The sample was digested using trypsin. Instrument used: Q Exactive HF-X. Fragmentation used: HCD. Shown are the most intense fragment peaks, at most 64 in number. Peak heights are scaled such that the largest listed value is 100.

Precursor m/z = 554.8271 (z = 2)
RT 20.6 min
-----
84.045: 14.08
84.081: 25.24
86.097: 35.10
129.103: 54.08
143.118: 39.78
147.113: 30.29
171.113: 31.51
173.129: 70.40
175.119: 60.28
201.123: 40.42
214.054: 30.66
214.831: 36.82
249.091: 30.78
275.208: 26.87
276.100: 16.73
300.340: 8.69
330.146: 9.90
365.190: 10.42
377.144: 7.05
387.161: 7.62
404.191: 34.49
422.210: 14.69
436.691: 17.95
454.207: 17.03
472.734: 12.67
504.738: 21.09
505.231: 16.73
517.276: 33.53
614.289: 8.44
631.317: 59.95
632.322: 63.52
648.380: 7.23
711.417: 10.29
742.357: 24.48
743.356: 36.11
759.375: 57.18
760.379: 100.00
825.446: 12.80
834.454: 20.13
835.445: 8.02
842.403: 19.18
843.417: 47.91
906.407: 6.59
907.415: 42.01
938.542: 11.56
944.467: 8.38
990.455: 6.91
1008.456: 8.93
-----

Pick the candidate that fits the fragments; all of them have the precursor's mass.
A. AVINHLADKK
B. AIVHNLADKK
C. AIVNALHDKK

A - AVINHLADKK.

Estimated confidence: 99%
Explained peaks: 84.081 K-NH3 immonium | 86.097 L/I immonium | 129.103 y1-H2O | 143.118 a2 | 147.113 y1 | 171.113 b2 | 275.208 y2 | 648.380 b6 | 711.417 y6 | 825.446 y7 | 834.454 b8 | 938.542 y8